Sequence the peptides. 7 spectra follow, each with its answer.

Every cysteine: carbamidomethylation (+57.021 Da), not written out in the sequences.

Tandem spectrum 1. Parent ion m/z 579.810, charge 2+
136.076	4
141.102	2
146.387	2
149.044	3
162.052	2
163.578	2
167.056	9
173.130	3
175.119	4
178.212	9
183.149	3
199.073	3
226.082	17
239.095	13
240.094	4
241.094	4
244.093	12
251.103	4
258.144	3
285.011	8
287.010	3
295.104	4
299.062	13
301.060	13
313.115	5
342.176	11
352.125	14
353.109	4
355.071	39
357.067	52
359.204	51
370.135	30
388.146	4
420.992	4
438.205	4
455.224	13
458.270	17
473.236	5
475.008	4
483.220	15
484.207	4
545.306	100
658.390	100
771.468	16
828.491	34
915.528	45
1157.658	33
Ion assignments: 175.12: y1, 226.08: b2-H2O, 244.09: b2, 258.14: internal SGL, 313.12: b3-H2O, 342.18: y3-NH3, 359.20: y3, 370.14: b4-H2O, 388.15: b4, 458.27: y4, 483.22: b5-H2O, 484.21: b5-NH3, 545.31: y5, 658.39: y6, 771.47: y7, 828.49: y8, 915.53: y9
Candidates, best first:
1) ENSGLLSVPSR [0.99]
Protein match: Uncharacterized protein LOC113505506 (LOC113505506, A0A7E5WTC1)
Location: 1378-1388

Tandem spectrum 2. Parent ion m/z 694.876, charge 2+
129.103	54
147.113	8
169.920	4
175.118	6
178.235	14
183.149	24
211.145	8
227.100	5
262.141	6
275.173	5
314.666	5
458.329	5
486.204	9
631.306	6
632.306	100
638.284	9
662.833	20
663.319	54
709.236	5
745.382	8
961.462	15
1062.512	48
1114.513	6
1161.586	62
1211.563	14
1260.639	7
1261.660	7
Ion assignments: 129.10: y1-H2O, 147.11: y1, 211.15: b2-NH3, 262.14: y2, 486.20: internal PCID, 632.31: y5, 745.38: y6, 961.46: y8, 1062.51: y9, 1161.59: y10, 1260.64: y11
Candidates, best first:
1) KVVTSEIPCIDK [0.99]

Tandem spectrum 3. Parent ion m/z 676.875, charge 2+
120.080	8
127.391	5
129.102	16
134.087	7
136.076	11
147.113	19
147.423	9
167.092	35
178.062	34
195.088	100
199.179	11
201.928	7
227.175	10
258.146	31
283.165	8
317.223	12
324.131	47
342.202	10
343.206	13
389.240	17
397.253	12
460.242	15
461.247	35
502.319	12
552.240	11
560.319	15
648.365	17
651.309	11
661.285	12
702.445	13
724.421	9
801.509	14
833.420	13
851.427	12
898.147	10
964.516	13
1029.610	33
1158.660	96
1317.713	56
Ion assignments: 129.10: y1-H2O, 147.11: y1, 167.09: a2, 195.09: b2, 199.18: internal LL-CO, 227.18: internal LL, 258.15: y2-H2O, 324.13: b3, 343.21: y6-NH3++, 389.24: y3, 502.32: y4, 552.24: b5, 648.37: y11++, 651.31: b6, 702.45: y6, 801.51: y7, 833.42: b8-H2O, 851.43: b8, 964.52: b9, 1029.61: y9, 1158.66: y10
Candidates, best first:
1) GHEEVVSLLLEK [0.99]
Protein match: Kinase D-interacting substrate of 220 kDa B isoform X1 (LOC113506311, A0A7E5WVV6)
Location: 285-296

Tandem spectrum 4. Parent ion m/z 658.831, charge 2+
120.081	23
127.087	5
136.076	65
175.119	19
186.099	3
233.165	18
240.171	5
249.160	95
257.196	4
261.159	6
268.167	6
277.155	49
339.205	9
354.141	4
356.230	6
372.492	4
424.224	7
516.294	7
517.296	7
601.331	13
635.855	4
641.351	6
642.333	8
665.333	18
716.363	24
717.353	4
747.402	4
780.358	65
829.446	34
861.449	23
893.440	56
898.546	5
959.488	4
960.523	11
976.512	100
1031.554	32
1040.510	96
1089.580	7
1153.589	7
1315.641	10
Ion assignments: 120.08: imm. F, 136.08: imm. Y, 175.12: y1, 233.17: internal LF-CO, 249.16: a2, 261.16: internal LF, 277.16: b2, 424.22: b3, 601.33: y5-CH4SO, 665.33: y5, 716.36: y6-CH4SO, 780.36: y6, 829.45: y7-CH4SO, 893.44: y7, 976.51: y8-CH4SO, 1040.51: y8, 1153.59: y9
Candidates, best first:
1) YLFLDEM(+15.99)LTR [0.99]

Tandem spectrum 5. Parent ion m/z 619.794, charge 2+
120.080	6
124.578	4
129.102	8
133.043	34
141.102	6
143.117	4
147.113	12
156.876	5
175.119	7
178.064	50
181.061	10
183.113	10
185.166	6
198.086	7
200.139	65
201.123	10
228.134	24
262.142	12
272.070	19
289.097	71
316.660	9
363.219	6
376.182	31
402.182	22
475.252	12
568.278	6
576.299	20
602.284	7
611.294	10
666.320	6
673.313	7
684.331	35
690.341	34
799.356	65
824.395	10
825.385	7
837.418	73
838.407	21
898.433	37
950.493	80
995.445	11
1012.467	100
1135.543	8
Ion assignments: 120.08: imm. F, 129.10: y1-H2O, 133.04: a1, 147.11: y1, 183.11: internal TV-H2O, 201.12: internal TV, 262.14: y2, 272.07: b2-NH3, 289.10: b2, 376.18: y3, 402.18: b3, 475.25: y4, 576.30: y5, 673.31: y6-NH3, 690.34: y6, 837.42: y7, 950.49: y8
Candidates, best first:
1) CQLFNTVNDK [0.99]
Protein match: Glycogen [starch] synthase (LOC113498597, A0A7E5W1S9)
Location: 475-484

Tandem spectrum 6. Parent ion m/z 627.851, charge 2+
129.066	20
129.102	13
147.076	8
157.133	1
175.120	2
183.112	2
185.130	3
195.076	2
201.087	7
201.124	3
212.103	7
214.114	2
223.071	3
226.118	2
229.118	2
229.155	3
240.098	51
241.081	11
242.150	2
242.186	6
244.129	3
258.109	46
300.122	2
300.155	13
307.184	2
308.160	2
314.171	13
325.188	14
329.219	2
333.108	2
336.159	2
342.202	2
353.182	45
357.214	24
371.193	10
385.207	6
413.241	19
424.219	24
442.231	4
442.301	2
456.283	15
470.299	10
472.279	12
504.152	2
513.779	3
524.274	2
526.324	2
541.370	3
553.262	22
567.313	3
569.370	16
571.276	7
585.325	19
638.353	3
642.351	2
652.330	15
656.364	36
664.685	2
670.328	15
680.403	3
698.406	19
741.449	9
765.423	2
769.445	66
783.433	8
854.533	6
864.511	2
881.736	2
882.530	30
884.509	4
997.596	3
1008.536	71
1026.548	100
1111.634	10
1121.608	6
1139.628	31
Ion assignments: 157.13: internal LA-CO, 185.13: internal LA, 201.09: internal AE, 201.12: internal EV-CO, 229.12: internal EV, 229.16: y2, 240.10: b2-H2O, 241.08: b2-NH3, 242.15: internal QL, 242.19: internal IK, 244.13: internal KD, 258.11: b2, 300.16: internal AEV, 314.17: internal LAE, 342.20: internal EVI, 353.18: b3-H2O, 357.21: internal IKD, 371.19: b3, 413.24: internal LAEV, 424.22: b4-H2O, 442.23: b4, 456.28: internal VIKD, 470.30: internal EVIK, 472.28: y4, 513.78: b9++, 553.26: b5-H2O, 571.28: b5, 652.33: b6-H2O, 765.42: b7-H2O, 783.43: b7, 884.51: y8, 997.60: y9, 1008.54: b9-H2O, 1026.55: b9, 1111.63: a10, 1121.61: b10-H2O, 1139.63: b10
Candidates, best first:
1) EQLAEVIKDIP [0.99]

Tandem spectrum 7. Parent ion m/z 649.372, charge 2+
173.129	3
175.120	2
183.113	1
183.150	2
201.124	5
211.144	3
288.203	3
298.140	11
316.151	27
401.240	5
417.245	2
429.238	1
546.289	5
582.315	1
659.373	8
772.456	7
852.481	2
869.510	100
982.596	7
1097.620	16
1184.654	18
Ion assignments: 173.13: a2, 175.12: y1, 183.11: b2-H2O, 183.15: internal LP-CO, 201.12: b2, 211.14: internal LP, 288.20: y2, 298.14: b3-H2O, 316.15: b3, 401.24: a4, 417.25: y3, 429.24: b4, 546.29: y4, 582.32: internal PLIEE, 659.37: y5, 772.46: y6, 852.48: y7-NH3, 869.51: y7, 982.60: y8, 1097.62: y9, 1184.65: y10
Candidates, best first:
1) ISDLPLIEELR [0.99]

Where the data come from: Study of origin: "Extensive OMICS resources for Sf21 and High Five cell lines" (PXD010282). The study's record names Spodoptera frugiperda and Trichoplusia ni. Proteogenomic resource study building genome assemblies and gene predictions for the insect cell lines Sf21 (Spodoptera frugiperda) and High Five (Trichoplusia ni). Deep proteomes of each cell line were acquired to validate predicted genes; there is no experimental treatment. Cell pellets lysed by sonication in RapiGest, reduced/alkylated, TCA precipitated, LysC/trypsin digested, HLB desalted, offline high-pH RP fractionation into 10 pooled fractions; nanoLC-MS/MS DDA HCD on Orbitrap Fusion Lumos. Proteolysis: trypsin. Multiply charged fragments may be listed at their singly charged m/z, since the data were charge-deconvoluted.